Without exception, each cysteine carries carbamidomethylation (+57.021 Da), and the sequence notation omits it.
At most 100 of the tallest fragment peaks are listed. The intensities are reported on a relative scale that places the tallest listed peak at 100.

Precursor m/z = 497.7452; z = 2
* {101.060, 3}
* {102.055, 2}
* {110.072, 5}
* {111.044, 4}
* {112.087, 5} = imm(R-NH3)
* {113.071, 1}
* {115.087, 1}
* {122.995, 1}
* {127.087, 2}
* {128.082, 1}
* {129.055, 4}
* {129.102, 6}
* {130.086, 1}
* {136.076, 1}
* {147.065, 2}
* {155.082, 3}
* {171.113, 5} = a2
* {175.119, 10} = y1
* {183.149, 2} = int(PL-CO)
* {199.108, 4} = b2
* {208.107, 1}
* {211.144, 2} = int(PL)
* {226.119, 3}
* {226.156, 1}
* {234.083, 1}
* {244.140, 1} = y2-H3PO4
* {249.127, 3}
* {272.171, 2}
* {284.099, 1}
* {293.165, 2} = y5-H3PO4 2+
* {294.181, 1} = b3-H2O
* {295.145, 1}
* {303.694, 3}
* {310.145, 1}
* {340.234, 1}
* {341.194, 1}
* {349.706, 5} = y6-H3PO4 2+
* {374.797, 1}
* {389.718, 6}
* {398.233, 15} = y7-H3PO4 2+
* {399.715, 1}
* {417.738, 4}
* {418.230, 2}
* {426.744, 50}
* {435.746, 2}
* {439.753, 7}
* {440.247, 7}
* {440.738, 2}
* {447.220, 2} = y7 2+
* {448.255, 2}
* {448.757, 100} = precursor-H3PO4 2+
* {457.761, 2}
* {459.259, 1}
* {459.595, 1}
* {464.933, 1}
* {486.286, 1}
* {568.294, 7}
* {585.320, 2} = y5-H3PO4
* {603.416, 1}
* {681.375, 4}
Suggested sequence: TPLGQRS[+79.9663]R [confident]
Precursor mass error: +0.2 ppm
Protein match: Serine/arginine repetitive matrix protein 2 (SRRM2, Q9UQ35)
Position in protein: 1531-1538
Taxon: Homo sapiens
Precursor neutral mass: 993.476 Da
Order not shown by the fragments: L3-S7

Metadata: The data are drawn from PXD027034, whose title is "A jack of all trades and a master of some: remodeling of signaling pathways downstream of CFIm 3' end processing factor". Sample species: Homo sapiens. Experimental condition: material: cultured cells (cell line). Acquired on Q Exactive HF.